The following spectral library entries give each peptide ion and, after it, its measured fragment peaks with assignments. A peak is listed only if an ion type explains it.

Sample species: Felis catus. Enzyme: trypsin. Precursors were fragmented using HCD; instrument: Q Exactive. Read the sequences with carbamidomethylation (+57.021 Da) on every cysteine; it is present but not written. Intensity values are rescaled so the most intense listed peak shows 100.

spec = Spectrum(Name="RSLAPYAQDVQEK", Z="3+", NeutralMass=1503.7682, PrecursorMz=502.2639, mz=[101.071,129.102,130.086,136.076,147.113,187.107,200.103,201.123,215.103,228.134,233.128,244.093,258.108,258.145,261.124,263.161,276.156,315.130,329.227,343.160,357.179,357.224,364.681,386.203,387.187,400.267,404.212,414.201,428.262,525.311,618.309,660.383,688.377,728.354,729.341,731.417,746.370,759.416,817.403,980.463], abundance=[10,25,4,14,7,4,5,7,2,4,8,1,5,5,4,12,6,6,2,4,2,7,5,9,8,11,7,1,100,4,17,16,38,4,15,5,9,10,15,2], assignment=["imm(Q)","y1-H2O","y1-NH3","imm(Y)","y1","internal DV-CO","internal AQ","internal SL","internal DV","internal VQ","internal PY-CO","internal QD","internal QE","y2-H2O","internal PY","b5++","y2","internal AQD","a3","internal QDV","internal VQE","b3","y6-H2O++","y3-H2O","y3-NH3","a4","y3","internal AQDV","b4","b5","y5","a6","b6","y6-H2O","y6-NH3","a7","y6","b7","y7","y8"])
Reliability: 99%

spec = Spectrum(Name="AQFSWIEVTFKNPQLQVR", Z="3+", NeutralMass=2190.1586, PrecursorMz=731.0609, mz=[101.071,102.055,120.081,159.092,172.108,175.119,183.076,200.103,201.123,226.119,235.107,243.133,246.124,274.119,274.186,276.169,347.172,370.723,387.201,402.246,403.175,416.189,421.186,429.213,491.791,515.330,516.247,534.271,565.322,615.849,665.389,720.905,721.397,740.441,786.446,854.482,870.973,879.485,879.989,923.005,982.581,987.529,988.028,996.535,1052.053,1052.551,1129.649,1230.699,1329.757,1458.801], abundance=[5,2,31,35,8,17,55,100,8,5,5,10,2,16,2,5,11,7,5,5,17,2,8,7,6,8,6,3,2,8,11,2,6,54,16,43,3,11,15,19,21,3,8,35,3,5,15,26,13,11], assignment=["imm(Q)","imm(E)","imm(F)","imm(W)","a2","y1","b2-NH3","b2","internal VT","internal PQ","internal FS","internal IE","internal SW-CO","internal SW","y2","internal FK","b3","y6++","internal SWI","y3","internal FSW-H2O","b4-H2O","internal FSW","internal WIE","y8++","y4","internal SWIE","internal FSWI","y9++","y10++","y11++","y12-H2O++","y12-NH3++","y6","y13++","y7","y14-NH3++","y14++","y14++ isotope","y15++","y8","y16-H2O++","y16-NH3++","y16++","y17-NH3++","y17-NH3++ isotope","y9","y10","y11","y12"])
Reliability: 99%